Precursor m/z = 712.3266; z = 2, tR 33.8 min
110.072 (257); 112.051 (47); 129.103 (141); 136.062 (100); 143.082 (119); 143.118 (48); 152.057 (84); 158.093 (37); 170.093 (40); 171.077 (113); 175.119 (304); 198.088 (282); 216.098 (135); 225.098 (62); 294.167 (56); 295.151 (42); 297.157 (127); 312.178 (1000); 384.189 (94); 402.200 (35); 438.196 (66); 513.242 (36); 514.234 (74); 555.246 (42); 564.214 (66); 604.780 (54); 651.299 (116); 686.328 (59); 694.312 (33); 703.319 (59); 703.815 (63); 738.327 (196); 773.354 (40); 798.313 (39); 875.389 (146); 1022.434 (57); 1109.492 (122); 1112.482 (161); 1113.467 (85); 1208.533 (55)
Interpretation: [Carbamidomethyl]-GTVSFHSHSDHR
Certainty: 70%
Next best: anything else - 30%
Marked peaks:
* 312.18 = y2
* 175.12 = y1
* 198.09 = b2-H2O
* 110.07 = imm H
* 738.33 = y6
* 1112.48 = b10
* 875.39 = y7
* 216.10 = b2
* 297.16 = b3-H2O
* 1109.49 = y9
* 651.30 = y5
* 384.19 = b4-H2O
* 514.23 = y4
* 438.20 = y7 2+
* 703.82 = prec-NH3 2+
* 225.10 = int. HS
* 703.32 = prec-H2O 2+
* 686.33 = b6
* 294.17 = y2-H2O
* 604.78 = y10 2+
* 555.25 = y9 2+
* 295.15 = y2-NH3
* 773.35 = b7
* 158.09 = y1-NH3
* 402.20 = b4

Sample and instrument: Species in the dataset: Escherichia coli and Homo sapiens. The study presents Orthogonal Organic Phase Separation (OOPS), a method that enriches RNA-binding proteins from the interface of an acid guanidinium-phenol-chloroform extraction, for proteomics. It is applied to human cell lines and E. coli, including UV-crosslinked versus non-crosslinked samples and a cell-cycle arrest model. Peptides were produced with trypsin as the protease. Fragmented by HCD.